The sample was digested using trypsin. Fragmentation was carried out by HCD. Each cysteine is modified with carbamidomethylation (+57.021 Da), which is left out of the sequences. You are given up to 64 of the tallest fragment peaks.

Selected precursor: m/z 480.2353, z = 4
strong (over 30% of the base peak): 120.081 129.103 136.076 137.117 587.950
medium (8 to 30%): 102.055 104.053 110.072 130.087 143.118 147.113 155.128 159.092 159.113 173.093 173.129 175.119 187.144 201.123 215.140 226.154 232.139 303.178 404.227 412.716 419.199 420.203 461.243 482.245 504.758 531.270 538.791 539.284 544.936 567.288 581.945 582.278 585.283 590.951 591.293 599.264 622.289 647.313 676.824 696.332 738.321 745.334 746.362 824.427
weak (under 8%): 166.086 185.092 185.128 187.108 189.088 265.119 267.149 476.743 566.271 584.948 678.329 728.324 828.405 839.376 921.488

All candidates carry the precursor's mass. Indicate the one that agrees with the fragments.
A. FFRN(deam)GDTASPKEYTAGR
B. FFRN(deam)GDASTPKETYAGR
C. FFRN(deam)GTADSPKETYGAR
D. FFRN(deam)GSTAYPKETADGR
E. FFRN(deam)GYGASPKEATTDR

Option A: FFRN(deam)GDTASPKEYTAGR.

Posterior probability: 99%
Identified fragments:
120.081  F immonium
136.076  Y immonium
461.243  y8++
696.332  y6
504.758  y9++
567.288  y5
102.055  E immonium
303.178  y3
738.321  b6
590.951  y16+++
226.154  int PK
404.227  y4
175.119  y1
412.716  y7++
582.278  y11-NH3++
824.427  y7
531.270  y10-H2O++
676.824  y13++
173.093  int TA
581.945  b16+++
232.139  y2
566.271  b4
921.488  y8
678.329  y6-H2O
267.149  a2
839.376  b7
185.092  int SP
265.119  int YT